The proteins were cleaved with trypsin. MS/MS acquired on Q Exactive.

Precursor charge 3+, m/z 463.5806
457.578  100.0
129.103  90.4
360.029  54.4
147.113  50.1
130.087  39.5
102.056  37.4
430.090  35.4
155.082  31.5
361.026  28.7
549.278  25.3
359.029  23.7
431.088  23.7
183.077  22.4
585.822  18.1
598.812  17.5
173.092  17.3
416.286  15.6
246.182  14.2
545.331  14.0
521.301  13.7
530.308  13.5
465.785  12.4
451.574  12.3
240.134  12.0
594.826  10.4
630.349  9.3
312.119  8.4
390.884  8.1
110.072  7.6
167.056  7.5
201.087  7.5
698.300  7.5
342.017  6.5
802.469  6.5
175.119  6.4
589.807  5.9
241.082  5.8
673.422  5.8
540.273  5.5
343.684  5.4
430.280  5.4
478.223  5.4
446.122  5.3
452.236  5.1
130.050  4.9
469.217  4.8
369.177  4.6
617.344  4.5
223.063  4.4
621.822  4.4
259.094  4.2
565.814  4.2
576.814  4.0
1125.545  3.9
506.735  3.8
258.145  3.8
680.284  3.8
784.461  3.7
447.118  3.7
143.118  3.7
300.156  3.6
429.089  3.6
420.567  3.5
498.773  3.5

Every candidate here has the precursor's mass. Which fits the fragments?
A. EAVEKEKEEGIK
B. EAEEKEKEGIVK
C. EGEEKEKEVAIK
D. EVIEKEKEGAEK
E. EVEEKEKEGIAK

EAEEKEKEGIVK, labeled B. Count the b and y ions that match: 6 for A, 12 for B, 3 for C, 3 for D and 3 for E.

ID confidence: near certain
Identified fragments: {"147.113": "y1", "246.182": "y2", "416.286": "y4", "545.331": "y5", "673.422": "y6", "802.469": "y7", "465.785": "y8^2+", "530.308": "y9^2+", "594.826": "y10^2+", "630.349": "y11^2+", "420.567": "y11^3+", "201.087": "b2", "621.822": "b11^2+", "129.103": "y1-H2O", "130.087": "y1-NH3", "784.461": "y7-H2O", "521.301": "y9-H2O^2+", "585.822": "y10-H2O^2+", "183.077": "b2-H2O", "312.119": "b3-H2O", "698.300": "b6-H2O", "478.223": "b8-H2O^2+", "506.735": "b9-H2O^2+", "1125.545": "b10-H2O", "102.056": "a1", "173.092": "a2", "457.578": "parent-H2O^3+", "240.134": "internal-EK-H2O", "241.082": "internal-EE-H2O", "258.145": "internal-EK", "259.094": "internal-EE", "300.156": "internal-EGI"}